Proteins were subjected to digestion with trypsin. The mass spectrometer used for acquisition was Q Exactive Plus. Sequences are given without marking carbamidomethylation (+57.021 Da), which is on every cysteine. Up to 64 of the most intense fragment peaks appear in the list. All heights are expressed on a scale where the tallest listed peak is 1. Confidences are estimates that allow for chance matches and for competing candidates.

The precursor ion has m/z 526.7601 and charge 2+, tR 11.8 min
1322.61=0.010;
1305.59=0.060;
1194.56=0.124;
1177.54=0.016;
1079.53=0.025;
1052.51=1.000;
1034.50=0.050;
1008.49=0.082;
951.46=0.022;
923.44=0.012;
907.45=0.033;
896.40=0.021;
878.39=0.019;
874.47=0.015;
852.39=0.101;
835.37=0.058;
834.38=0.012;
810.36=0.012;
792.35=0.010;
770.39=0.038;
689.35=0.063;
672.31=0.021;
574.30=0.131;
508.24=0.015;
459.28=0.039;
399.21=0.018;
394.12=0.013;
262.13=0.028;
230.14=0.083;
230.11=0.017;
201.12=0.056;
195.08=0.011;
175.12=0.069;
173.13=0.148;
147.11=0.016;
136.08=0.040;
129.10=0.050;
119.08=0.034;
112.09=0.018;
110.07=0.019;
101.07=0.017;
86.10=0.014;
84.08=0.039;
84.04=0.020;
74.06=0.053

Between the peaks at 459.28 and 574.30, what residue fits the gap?
Taking the difference yields 115.02, in agreement with aspartate (D), residue mass 115.03.

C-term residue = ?
R (arginine).

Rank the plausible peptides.
TVYDDGARR (confidence 99%)

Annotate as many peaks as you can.
74.06 [a1], 112.09 [R-17 immonium], 136.08 [Y immonium], 173.13 [a2], 175.12 [y1], 201.12 [b2], 230.14 [y4(2+)], 394.12 [YDD internal], 459.28 [y4], 574.30 [y5], 834.38 [y7-18], 835.37 [y7-17], 852.39 [y7], 878.39 [b8], 951.46 [y8], 1052.51 [prec]

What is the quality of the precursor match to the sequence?
Error in ppm: +0.9 (calculated m/z 526.7596).